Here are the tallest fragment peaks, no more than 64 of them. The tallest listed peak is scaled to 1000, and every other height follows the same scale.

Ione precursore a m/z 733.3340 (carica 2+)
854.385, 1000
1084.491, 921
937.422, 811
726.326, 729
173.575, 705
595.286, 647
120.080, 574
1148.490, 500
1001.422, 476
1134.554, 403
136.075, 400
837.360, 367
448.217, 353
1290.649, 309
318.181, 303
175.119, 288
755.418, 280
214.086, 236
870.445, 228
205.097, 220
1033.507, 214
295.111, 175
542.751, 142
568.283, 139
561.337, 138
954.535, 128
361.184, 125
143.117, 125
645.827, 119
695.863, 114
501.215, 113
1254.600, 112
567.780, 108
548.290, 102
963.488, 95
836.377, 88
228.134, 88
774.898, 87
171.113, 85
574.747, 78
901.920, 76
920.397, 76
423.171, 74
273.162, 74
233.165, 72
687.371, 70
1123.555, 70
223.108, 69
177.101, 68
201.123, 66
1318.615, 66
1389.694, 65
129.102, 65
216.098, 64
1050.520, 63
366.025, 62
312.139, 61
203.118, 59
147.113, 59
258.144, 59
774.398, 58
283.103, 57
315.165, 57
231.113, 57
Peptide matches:
1. FGIFM(+15.99)QMFSGER 99%
Formula: C66H96N16O18S2; Monoisotopic mass: 1464.6530 Da; Explained intensity: 62%; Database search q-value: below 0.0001; Protein: Lacrein (Gm1553, Q66VB7); Location: 67-78; Protein's organism: Mus musculus; Precursor neutral mass: 1464.653 Da; Order taken from the database: F1-G2, G10-E11
Assigned peaks: y1 (175.119); y3 (361.184); y4 (448.217); y5 (595.286); y6 (726.326); y7 (854.385); y8 (1001.422); y8^2+ (501.215); y9 (1148.490); y9^2+ (574.747); b2 (205.097); b3 (318.181); y7-H2O (836.377); y7-NH3 (837.360); y8-CH4SO (937.422); y9-CH4SO (1084.491); y9-CH4SO^2+ (542.751); y11-CH4SO (1254.600); b5-CH4SO (548.290); a2 (177.101); int. GI-CO (143.117); int. GI (171.113); int. FM(+15.99) (295.111); int. FM(+15.99)Q (423.171); Imm-F (120.080)

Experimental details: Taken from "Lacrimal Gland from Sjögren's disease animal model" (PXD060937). The sample was obtained from Mus musculus. Proteins were subjected to digestion with trypsin. Fragmentation by HCD; spectra measured on Orbitrap Fusion ETD.